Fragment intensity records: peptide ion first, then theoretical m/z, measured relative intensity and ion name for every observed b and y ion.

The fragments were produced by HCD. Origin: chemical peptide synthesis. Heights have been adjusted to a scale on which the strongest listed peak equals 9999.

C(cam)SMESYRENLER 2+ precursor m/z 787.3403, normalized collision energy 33
175.119:9999 = y1
248.070:1400 = b2
304.162:1100 = y2
379.110:800 = b3
417.246:400 = y3
490.251:900 = y7^2
508.153:400 = b4
531.289:2900 = y4
533.767:4899 = y8^2
579.221:500 = b9^2
598.289:700 = y9^2
660.331:1800 = y5
663.809:700 = y10^2
1043.392:500 = b8
1157.435:400 = b9
1270.519:400 = b10
1399.562:2199 = b11

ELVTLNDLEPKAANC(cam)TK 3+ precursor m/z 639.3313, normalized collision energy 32
147.113:1000 = y1
243.134:7499 = b2
248.160:1000 = y2
342.202:600 = b3
396.705:200 = y7^2
408.191:400 = y3
443.250:300 = b4
445.232:2800 = y8^2
509.753:200 = y9^2
522.234:900 = y4
566.295:1700 = y10^2
593.271:1200 = y5
623.808:1800 = y11^2
664.308:2199 = y6
680.830:7900 = y12^2
737.372:6000 = y13^2
785.404:300 = b7
787.896:9999 = y14^2
792.403:600 = y7
837.430:3999 = y15^2
889.456:9701 = y8
1018.499:1899 = y9
1131.583:800 = y10
1246.610:600 = y11
1360.653:600 = y12

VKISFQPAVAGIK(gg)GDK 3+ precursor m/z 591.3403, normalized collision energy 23
147.113:1200 = y1
228.171:1899 = b2
319.161:1899 = y3
352.211:1300 = b6^2
366.206:1400 = y6^2
400.737:1899 = b7^2
401.725:2400 = y7^2
436.255:4899 = b8^2
451.259:1999 = y8^2
485.790:2700 = b9^2
521.308:2500 = b10^2
535.304:3601 = y10^2
549.819:1200 = b11^2
561.299:2300 = y4
672.867:700 = y12^2
674.383:1600 = y5
703.414:3601 = b6
716.383:1999 = y13^2
731.405:8300 = y6
772.925:6601 = y14^2
802.442:9999 = y7
871.504:4399 = b8
901.510:5297 = y8
970.572:2700 = b9
1069.600:2700 = y10
1098.631:900 = b11

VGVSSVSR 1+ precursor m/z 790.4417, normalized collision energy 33
175.119:9999 = y1
256.166:1700 = b3
262.151:2500 = y2
343.198:1899 = b4
430.230:4799 = b5
448.251:2199 = y4
529.298:1500 = b6

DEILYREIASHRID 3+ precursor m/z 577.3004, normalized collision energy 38
245.077:7001 = b2
270.648:500 = y4^2
314.164:400 = y5^2
349.683:200 = y6^2
358.161:700 = b3
403.230:600 = y3
540.289:1300 = y4
548.797:700 = y9^2
627.321:1800 = y5
630.328:5000 = y10^2
686.870:9999 = y11^2
698.358:2199 = y6
743.412:5898 = y12^2
790.409:200 = b6
798.928:200 = b13^2
807.934:200 = y13^2
811.442:600 = y7
919.452:700 = b7
940.485:600 = y8

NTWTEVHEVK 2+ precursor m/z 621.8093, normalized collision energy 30
147.113:1800 = y1
216.098:4399 = b2
246.181:2099 = y2
375.224:1100 = y3
402.177:1200 = b3
421.224:300 = y7^2
503.225:300 = b4
512.283:3701 = y4
514.264:2500 = y8^2
564.788:1700 = y9^2
611.351:2400 = y5
632.267:200 = b5
731.336:100 = b6
740.394:3100 = y6
841.441:9999 = y7
868.395:300 = b7
997.437:600 = b8
1027.521:6899 = y8
1096.506:400 = b9
1128.568:200 = y9

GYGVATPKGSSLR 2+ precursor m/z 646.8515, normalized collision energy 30
175.119:1200 = y1
221.092:800 = b2
278.114:3100 = b3
372.722:1200 = y7^2
377.182:900 = b4
423.246:1300 = y8^2
448.219:500 = b5
458.764:800 = y9^2
508.298:1000 = y10^2
519.289:1200 = y5
536.809:2800 = y11^2
549.267:700 = b6
618.341:1700 = y12^2
646.320:9901 = b7
744.436:9999 = y7
845.484:3000 = y8
916.521:5698 = y9
1015.589:200 = y10
1072.611:1000 = y11
1118.584:200 = b12

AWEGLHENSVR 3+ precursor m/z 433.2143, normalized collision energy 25
159.092:200 = Imm-W
175.119:300 = y1
258.124:2300 = b2
371.186:1600 = y6^2
427.728:300 = y7^2
456.238:2800 = y8^2
475.262:400 = y4
520.760:9999 = y9^2
604.305:900 = y5
613.799:2700 = y10^2
741.364:400 = y6